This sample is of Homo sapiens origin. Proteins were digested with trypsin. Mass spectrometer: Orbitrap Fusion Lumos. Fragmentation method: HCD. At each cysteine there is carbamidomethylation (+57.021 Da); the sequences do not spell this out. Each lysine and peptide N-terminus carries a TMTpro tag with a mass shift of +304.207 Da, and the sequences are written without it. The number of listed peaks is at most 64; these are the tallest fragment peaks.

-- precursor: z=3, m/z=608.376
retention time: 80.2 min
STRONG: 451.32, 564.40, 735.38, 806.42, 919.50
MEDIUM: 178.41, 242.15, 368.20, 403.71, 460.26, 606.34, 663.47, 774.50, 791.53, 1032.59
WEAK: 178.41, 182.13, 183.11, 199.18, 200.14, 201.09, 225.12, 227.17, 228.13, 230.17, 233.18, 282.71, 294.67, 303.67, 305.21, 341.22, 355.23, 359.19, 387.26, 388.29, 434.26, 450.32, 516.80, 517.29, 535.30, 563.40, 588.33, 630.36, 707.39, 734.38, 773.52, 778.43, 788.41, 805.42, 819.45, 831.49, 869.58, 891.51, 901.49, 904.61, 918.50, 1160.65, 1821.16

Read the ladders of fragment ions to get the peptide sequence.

The 3+ precursor at m/z 608.376 corresponds to a neutral mass of 1822.106 Da.

From a start of water plus a proton (19.018), the y ions read from the C-terminal end:
y1 451.32: +432.30 = K(+304.21)
y2 564.40: +113.08 = L/I
y3 663.47: +99.07 = V
y4 791.53: +128.06 = Q
y5 904.61: +113.08 = L/I
How far from the last y ion to MH+? 918.50 = an unassigned stretch

b ladder (N-terminus first), start = proton (1.007):
b1 434.26: +433.25 = E with the terminal +304.21
b2 535.30: +101.04 = T
b3 606.34: +71.04 = A
b4 735.38: +129.04 = E
b5 806.42: +71.04 = A
b6 919.50: +113.08 = L/I
b7 1032.59: +113.09 = L/I
b8 1160.65: +128.06 = Q
From the final b ion to the full peptide (MH+, water subtracted): 644.45 = an unassigned stretch

It matches ETAEALLQVLK, which is 1822.106 Da by calculation. Note that the steps do not separate L from I.

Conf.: 99%
Peak identities: [(451.32, "y1"), (564.40, "y2"), (282.71, "y2++"), (663.47, "y3"), (791.53, "y4"), (904.61, "y5"), (434.26, "b1"), (535.30, "b2"), (606.34, "b3"), (735.38, "b4"), (806.42, "b5"), (919.50, "b6"), (1032.59, "b7"), (1160.65, "b8"), (773.52, "y4-H2O"), (774.50, "y4-NH3"), (517.29, "b2-H2O"), (588.33, "b3-H2O"), (788.41, "b5-H2O"), (901.49, "b6-H2O"), (707.39, "a4"), (778.43, "a5"), (891.51, "a6"), (199.18, "LL-CO internal"), (200.14, "QV-CO internal"), (201.09, "AE internal"), (227.17, "LL internal"), (228.13, "QV internal"), (242.15, "LQ internal"), (341.22, "LQV internal"), (355.23, "LLQ internal"), (305.21, "tag ion")]